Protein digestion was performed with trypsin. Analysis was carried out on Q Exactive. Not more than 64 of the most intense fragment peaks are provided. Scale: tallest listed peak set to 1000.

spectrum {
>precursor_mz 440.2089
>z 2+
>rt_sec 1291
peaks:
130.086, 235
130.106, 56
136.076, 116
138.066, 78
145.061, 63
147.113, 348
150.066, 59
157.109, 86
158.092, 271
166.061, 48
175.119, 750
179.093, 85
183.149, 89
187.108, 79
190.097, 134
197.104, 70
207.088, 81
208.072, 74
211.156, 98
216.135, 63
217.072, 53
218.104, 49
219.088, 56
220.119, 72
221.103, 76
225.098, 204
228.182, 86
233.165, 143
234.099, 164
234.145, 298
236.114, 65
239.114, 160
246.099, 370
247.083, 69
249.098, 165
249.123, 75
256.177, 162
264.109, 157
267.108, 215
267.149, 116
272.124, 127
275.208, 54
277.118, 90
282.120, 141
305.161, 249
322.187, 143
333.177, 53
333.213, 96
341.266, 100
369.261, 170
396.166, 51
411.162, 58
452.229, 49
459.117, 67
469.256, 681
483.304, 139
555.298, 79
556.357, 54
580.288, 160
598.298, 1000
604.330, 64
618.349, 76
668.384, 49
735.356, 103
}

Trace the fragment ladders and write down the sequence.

From precursor m/z 440.2089 and charge 2+, the neutral mass comes to 878.403 Da.

Here is the y series, read from the C-terminus and starting from water plus a proton (19.018):
y1 175.119: +156.101 = R
y2 322.187: +147.068 = F
y3 469.256: +147.069 = F
y4 598.298: +129.042 = E
y5 735.356: +137.058 = H
What is left from the last y ion to MH+: 144.05 = a mass that would fit G + S

The b ions, taken from the N-terminus, build up from a proton (1.007):
b2 145.061: +144.054 = a mass that would fit G + S
b3 282.120: +137.059 = H
b4 411.162: +129.042 = E
From the last b ion to the whole peptide (MH+, less water): 450.24 = unidentified residues

Together the steps give <144.054>HEFFR, with each open stretch written as its mass.

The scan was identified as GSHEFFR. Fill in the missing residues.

144.054 = GS (calculated 144.053)
The peptide's calculated mass is 878.404 Da.

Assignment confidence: almost certain, 99%
Peak identities: 145.061: b2, 157.109: y1-H2O, 158.092: y1-NH3, 175.119: y1, 197.104: SH-CO internal, 207.088: SH-H2O internal, 225.098: SH internal, 239.114: HE-CO internal, 249.098: HE-H2O internal, 249.123: EF-CO internal, 264.109: b3-H2O, 267.108: HE internal, 277.118: EF internal, 282.120: b3, 305.161: y2-NH3, 322.187: y2, 411.162: b4, 452.229: y3-NH3, 469.256: y3, 580.288: y4-H2O, 598.298: y4, 735.356: y5